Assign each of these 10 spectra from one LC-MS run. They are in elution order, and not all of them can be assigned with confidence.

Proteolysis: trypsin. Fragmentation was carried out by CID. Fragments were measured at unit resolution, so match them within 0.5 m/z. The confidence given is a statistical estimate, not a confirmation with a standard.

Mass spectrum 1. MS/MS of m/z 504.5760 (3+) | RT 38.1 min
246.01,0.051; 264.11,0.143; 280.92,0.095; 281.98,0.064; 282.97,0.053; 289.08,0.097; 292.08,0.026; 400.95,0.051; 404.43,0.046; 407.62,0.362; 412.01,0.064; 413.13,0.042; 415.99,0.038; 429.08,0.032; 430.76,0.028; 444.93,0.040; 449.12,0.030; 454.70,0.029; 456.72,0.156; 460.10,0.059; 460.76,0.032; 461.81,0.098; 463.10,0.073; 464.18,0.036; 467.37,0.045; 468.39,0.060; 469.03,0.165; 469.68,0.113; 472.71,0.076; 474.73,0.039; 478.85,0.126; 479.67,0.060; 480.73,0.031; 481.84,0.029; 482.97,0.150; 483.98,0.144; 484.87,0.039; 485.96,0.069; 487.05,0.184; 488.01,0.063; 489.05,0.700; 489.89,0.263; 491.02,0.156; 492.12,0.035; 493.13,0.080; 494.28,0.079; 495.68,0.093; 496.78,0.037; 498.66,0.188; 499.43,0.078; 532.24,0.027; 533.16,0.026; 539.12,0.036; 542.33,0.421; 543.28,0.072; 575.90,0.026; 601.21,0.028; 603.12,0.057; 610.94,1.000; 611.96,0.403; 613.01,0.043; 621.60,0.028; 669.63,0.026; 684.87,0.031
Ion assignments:
264.11 a2
289.08 y2
292.08 b2
407.62 y9+++
456.72 y10+++
469.03 y7++
469.68 b7++
498.66 precursor-H2O+++
542.33 y8++
610.94 y9++
Likeliest peptide: (cam)-SFHFQSFRENR
Reliability: 45%

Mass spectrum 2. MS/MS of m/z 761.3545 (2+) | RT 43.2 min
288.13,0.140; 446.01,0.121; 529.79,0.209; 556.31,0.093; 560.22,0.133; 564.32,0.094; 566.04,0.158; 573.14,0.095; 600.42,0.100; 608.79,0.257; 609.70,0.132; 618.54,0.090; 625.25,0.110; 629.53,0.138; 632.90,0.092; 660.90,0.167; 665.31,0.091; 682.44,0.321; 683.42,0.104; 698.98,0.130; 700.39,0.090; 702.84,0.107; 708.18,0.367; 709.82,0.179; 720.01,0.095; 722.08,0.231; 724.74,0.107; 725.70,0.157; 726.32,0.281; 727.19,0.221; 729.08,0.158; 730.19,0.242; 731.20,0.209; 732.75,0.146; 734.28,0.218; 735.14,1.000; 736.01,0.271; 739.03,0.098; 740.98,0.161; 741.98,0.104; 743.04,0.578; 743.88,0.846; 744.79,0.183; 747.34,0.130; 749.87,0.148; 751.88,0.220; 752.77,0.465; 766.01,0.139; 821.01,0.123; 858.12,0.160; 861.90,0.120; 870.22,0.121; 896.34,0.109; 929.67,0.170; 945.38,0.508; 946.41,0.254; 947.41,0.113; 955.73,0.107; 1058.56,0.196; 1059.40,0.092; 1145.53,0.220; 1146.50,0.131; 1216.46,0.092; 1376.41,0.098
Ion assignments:
288.13 b3-H2O
529.79 y8++
608.79 y10++
682.44 y11++
752.77 precursor-H2O++
945.38 y7
946.41 y7 isotope
1058.56 y8
1059.40 y8 isotope
1145.53 y9
1146.50 y9 isotope
1216.46 y10
Likeliest peptide: GTFASLSELH(cam)C(cam)DK
Reliability: 55%
Runners-up: GTFASLSELHC(cam)D(cam)K (prob. 15%)
The peaks do not settle the modification site.

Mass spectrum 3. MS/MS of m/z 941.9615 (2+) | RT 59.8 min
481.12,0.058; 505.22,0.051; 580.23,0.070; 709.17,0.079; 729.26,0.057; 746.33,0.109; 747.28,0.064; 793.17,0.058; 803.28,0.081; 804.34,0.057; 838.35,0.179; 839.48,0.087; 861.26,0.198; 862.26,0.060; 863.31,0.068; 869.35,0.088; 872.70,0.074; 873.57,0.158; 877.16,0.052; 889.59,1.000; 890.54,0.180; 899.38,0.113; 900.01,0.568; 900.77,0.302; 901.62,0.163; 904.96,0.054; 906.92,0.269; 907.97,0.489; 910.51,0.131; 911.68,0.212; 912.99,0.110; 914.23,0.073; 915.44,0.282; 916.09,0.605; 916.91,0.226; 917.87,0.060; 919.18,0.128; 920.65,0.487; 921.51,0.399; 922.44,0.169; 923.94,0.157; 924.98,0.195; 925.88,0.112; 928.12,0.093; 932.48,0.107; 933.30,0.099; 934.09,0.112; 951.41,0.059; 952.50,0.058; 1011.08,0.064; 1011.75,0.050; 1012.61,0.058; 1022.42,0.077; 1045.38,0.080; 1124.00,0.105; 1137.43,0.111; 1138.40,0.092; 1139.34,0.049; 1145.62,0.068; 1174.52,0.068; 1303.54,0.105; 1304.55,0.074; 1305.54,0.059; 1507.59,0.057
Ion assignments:
481.12 b4
505.22 y4
580.23 b5
709.17 b6
729.26 y6-NH3
746.33 y6
747.28 y6 isotope
838.35 b7
839.48 b7 isotope
861.26 y7
862.26 y7 isotope
915.44 y8-NH3
932.48 y8
951.41 b8
1022.42 b9
1045.38 y9
1137.43 b10
1138.40 b10 isotope
1174.52 y10
1303.54 y11
1304.55 y11 isotope
1507.59 b13
Likeliest peptide: H(cam)SQAVEELADQLEQTK
Reliability: 25%
Runners-up: (cam)-HSQAVEELADQLEQTK (prob. 20%)
The peaks do not settle the modification site.

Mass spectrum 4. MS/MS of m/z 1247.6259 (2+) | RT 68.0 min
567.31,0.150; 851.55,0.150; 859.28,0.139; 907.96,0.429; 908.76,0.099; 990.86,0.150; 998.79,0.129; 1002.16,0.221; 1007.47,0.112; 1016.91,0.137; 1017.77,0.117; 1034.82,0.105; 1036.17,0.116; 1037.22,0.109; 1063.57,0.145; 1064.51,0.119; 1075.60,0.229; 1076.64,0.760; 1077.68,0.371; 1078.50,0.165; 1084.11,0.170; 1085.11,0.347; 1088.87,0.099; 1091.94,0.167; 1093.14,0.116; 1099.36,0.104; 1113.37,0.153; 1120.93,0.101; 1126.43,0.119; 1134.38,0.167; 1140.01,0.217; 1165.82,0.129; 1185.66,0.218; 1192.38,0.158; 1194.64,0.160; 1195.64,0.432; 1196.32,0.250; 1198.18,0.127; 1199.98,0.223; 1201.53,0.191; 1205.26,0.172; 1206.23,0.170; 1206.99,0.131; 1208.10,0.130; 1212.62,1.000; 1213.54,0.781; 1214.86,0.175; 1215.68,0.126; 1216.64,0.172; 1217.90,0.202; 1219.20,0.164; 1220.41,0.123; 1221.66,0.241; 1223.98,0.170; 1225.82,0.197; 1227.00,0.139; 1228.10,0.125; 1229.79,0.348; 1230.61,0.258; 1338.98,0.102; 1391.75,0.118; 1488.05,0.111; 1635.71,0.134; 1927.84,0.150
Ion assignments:
567.31 y5
851.55 b15++
859.28 b8
907.96 b16++
1063.57 y9
1064.51 y9 isotope
1075.60 y19++
1635.71 y14
1927.84 b17
Likeliest peptide: (cam)-SVTEQGAELSNEERNLLSVAYK
Reliability: 35%

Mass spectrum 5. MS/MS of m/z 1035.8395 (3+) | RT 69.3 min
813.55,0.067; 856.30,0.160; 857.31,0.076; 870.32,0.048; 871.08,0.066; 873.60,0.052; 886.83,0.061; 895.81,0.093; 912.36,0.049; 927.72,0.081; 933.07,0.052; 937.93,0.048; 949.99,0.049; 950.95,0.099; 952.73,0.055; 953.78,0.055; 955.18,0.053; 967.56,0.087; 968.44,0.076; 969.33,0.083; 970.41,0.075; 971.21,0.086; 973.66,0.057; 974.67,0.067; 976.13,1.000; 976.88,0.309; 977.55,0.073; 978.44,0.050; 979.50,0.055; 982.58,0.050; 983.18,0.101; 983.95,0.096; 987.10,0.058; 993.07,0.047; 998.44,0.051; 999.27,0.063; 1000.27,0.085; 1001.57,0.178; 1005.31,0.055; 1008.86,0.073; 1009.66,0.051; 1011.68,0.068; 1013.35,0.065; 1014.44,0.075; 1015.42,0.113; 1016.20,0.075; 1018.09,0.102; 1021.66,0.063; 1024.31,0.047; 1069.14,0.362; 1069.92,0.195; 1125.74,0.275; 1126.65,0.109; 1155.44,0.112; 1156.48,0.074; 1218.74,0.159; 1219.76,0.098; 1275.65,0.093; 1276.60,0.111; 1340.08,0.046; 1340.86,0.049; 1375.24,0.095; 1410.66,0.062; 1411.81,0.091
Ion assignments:
813.55 y15++
856.30 b7
857.31 b7 isotope
870.32 y17++
927.72 y18++
969.33 b8
976.13 y19++
1069.14 y21++
1125.74 y22++
1155.44 b10
1156.48 b10 isotope
1218.74 y23++
1275.65 y24++
1375.24 y26++
1410.66 y27++
Likeliest peptide: (cam)-IDAAQNWLADPNGGPEGEEQIRGALAEAR
Reliability: 35%

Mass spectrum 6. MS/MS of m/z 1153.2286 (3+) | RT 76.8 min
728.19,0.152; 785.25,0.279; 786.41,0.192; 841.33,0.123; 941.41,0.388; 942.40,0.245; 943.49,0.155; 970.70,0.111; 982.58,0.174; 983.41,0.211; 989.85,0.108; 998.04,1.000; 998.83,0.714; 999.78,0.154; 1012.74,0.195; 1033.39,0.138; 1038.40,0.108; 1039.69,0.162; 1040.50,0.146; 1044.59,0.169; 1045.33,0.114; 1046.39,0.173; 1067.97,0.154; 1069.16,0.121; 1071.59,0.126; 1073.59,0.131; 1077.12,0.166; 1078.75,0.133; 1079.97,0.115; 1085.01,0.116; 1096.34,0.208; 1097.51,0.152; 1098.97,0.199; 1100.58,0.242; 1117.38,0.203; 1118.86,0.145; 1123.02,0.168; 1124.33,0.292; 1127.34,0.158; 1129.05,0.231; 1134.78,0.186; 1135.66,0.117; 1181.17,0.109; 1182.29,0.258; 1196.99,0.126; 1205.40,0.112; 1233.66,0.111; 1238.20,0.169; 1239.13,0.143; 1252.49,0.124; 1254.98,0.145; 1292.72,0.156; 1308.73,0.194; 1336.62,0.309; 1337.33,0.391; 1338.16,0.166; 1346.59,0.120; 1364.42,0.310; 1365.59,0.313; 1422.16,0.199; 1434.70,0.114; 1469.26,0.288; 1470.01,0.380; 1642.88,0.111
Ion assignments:
728.19 y5
841.33 y6
982.58 b9
1046.39 y17++
1100.58 y8-NH3
1181.17 y20++
1252.49 b23++
1336.62 y23++
1365.59 b25++
1422.16 b26++
Likeliest peptide: (cam)-IEGSDKVPVDPATYGQFYGGDSYIILYNYR
Reliability: 30%

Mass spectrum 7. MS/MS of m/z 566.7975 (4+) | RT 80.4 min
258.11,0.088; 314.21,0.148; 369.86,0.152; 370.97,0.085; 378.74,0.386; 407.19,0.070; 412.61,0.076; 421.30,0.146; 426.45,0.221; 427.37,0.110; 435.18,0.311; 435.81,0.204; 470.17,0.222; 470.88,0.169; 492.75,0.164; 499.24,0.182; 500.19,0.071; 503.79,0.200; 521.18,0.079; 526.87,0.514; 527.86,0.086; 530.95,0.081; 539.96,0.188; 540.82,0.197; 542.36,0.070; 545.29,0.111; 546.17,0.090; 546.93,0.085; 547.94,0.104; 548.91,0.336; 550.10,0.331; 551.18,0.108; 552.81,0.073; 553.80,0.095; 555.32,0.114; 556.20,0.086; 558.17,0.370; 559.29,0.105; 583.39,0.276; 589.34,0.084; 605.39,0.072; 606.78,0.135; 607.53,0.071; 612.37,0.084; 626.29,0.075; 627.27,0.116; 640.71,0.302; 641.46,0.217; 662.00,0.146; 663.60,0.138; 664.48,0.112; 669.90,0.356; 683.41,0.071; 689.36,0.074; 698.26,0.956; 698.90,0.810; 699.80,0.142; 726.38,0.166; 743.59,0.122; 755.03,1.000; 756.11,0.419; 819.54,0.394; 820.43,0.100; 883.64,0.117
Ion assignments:
258.11 b2
314.21 b5++
378.74 b6++
435.18 b7++
492.75 b8++
499.24 b4
500.19 b4 isotope
526.87 y8++
583.39 y9++
606.78 b10++
612.37 y4
627.27 b5
640.71 y10++
663.60 b11++
669.90 y16+++
689.36 y11-H2O++
698.26 y11++
755.03 y12++
819.54 y13++
883.64 y14++
Likeliest peptide: TRLQQELDDLLVDLDH(cam)QR
Reliability: 40%
Runners-up: TRLQQELDDLLVD(cam)LDHQR (prob. 15%); TRLQQELDDLLVDLD(cam)HQR (prob. 15%)
The peaks do not settle the modification site.

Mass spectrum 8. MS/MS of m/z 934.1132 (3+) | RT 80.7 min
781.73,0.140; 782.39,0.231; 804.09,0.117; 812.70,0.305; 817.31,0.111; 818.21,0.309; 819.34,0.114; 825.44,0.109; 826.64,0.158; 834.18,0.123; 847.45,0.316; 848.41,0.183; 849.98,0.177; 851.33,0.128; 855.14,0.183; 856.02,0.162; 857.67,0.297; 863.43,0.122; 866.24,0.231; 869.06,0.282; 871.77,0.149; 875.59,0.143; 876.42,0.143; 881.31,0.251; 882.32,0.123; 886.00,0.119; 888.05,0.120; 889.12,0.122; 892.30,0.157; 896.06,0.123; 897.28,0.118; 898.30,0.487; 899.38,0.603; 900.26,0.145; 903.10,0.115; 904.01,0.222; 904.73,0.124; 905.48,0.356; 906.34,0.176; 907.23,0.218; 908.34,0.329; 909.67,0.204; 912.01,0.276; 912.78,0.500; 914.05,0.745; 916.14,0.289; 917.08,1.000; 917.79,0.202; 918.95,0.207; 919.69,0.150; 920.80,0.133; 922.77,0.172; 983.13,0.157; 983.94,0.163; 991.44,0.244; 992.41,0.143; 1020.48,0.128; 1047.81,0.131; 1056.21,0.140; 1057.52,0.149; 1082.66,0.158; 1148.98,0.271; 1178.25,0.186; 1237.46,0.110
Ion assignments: none made
Likeliest peptide: unknown

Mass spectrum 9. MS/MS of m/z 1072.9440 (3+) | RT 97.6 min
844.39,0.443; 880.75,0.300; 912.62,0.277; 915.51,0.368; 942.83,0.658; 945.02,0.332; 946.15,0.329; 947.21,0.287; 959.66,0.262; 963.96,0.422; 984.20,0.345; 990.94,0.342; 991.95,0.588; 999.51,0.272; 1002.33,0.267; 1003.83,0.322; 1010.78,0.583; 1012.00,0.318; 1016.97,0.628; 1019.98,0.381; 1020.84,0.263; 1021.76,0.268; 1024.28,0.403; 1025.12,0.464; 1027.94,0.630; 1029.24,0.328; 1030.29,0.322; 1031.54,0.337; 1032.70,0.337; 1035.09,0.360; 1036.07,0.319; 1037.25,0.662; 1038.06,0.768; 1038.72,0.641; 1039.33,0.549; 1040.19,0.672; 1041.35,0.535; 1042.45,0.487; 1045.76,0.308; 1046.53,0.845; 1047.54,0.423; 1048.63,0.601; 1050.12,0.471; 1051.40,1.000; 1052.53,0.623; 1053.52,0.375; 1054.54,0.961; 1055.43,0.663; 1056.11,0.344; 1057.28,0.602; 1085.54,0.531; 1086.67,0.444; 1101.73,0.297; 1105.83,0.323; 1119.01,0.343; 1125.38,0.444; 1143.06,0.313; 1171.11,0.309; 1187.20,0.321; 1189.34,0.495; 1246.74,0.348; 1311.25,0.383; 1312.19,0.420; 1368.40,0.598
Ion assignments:
844.39 y8
915.51 y9
1010.78 y20++
1085.54 y11
1086.67 y11 isotope
1189.34 y24++
1246.74 y25++
1311.25 y26++
Likeliest peptide: LLAALLEDEGGNGRPLLQAAKGLAGAVSELLR with an M+1 precursor
Reliability: 50%
Runners-up: LLAALLEDEGGN(deam)GRPLLQAAKGLAGAVSELLR (prob. 25%)
Deamidation and a 13C precursor both add about 1 Da.

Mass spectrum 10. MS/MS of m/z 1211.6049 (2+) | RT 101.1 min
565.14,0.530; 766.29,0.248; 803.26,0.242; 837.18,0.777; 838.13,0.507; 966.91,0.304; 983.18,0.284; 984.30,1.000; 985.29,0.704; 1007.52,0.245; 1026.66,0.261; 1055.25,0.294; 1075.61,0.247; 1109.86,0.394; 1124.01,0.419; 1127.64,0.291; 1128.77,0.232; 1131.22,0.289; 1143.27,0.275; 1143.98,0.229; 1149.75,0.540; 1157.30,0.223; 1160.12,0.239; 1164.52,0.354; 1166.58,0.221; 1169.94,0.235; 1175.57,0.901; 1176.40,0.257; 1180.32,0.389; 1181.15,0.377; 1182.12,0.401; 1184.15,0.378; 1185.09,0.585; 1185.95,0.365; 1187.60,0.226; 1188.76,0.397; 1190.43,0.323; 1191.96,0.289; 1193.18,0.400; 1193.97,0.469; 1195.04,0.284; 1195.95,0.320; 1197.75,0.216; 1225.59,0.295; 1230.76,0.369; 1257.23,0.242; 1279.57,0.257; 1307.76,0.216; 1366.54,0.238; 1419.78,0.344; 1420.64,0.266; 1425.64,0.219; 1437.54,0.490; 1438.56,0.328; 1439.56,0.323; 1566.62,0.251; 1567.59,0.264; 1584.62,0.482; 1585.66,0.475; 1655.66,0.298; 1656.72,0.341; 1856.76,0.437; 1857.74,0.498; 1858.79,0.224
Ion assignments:
985.29 y9
1143.27 y11
1279.57 b13
1366.54 b14
1437.54 b15
1438.56 b15 isotope
1566.62 b16-H2O
1567.59 b16-NH3
1584.62 y15 or b16
1655.66 b17 or y16
1856.76 b19
1857.74 b19 isotope
Likeliest peptide: AATAPLLEAVDNLSAFASNPEFSS
Reliability: 50%